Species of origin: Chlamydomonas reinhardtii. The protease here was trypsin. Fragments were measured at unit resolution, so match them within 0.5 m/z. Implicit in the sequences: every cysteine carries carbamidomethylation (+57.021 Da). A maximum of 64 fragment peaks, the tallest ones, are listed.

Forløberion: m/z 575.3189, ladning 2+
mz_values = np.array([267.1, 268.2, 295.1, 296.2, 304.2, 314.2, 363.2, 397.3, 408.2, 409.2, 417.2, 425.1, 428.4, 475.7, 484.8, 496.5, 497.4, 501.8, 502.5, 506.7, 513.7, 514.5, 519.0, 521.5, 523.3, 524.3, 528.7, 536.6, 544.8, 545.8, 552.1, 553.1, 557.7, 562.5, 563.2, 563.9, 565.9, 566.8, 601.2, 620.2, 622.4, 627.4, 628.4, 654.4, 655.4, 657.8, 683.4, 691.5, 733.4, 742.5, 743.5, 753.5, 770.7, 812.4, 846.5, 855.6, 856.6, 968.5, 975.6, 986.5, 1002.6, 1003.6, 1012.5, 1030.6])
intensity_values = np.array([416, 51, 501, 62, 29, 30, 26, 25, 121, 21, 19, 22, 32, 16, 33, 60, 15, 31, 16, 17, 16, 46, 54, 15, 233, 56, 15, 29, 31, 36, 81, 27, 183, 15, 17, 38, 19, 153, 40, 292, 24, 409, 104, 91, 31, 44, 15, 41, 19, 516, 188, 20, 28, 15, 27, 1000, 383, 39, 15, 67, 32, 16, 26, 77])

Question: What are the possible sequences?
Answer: FFIDPLLER
Probability: 99%

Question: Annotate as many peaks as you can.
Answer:
267.1 → a2
295.1 → b2
304.2 → y2
314.2 → y5²⁺
408.2 → b3
409.2 → b3 13C
417.2 → y3
428.4 → y7²⁺
523.3 → b4
524.3 → b4 13C
620.2 → b5
627.4 → y5
628.4 → y5 13C
733.4 → b6
742.5 → y6
743.5 → y6 13C
846.5 → b7
855.6 → y7
856.6 → y7 13C
975.6 → b8
1002.6 → y8
1003.6 → y8 13C

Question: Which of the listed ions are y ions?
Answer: y2, y3, y5, y6, y7 and y8.